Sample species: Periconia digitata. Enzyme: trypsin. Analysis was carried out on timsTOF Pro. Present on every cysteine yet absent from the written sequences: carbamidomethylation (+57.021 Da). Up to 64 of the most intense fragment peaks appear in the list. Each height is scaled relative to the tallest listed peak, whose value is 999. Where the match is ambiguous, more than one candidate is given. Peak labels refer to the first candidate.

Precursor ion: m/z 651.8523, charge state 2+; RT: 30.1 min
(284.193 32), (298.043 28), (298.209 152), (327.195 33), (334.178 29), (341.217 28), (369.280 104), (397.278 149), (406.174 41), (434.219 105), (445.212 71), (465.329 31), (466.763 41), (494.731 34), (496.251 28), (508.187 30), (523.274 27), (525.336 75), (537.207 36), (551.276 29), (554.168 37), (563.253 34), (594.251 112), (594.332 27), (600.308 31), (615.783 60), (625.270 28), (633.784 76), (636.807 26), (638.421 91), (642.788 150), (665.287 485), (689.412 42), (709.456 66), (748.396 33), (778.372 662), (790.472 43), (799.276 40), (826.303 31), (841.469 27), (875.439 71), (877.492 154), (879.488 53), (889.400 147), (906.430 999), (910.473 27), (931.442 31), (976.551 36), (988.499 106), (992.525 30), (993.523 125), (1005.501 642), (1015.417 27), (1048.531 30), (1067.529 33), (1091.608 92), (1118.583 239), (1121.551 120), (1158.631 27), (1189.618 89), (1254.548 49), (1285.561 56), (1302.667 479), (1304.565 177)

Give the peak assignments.
y4 434.219 | y5 +C 594.251 | y6 +A 665.287 | y7 +L 778.372 | y8 +Q 906.430 | y9 +V 1005.501 | y10 +L 1118.583 | y11 +A 1189.618 | b3 +LAL 298.209 | b4 +V 397.278 | b5 +Q 525.336 | b6 +L 638.421 | b7 +A 709.456 | y8-NH3 889.400 | y10-NH3++ 551.276 | ALV internal 284.193 | LVQ internal 341.217

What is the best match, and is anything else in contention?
{"LALVQLACTADK": "secure, 99%"}

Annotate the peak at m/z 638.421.
The annotation at m/z 638.421 is b6, which stands for the first 6 residues (LALVQL), charge 1+.

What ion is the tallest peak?
The signal at m/z 906.430 corresponds to y8, namely the last 8 residues (QLACTADK), charge 1+.

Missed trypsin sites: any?
None were missed.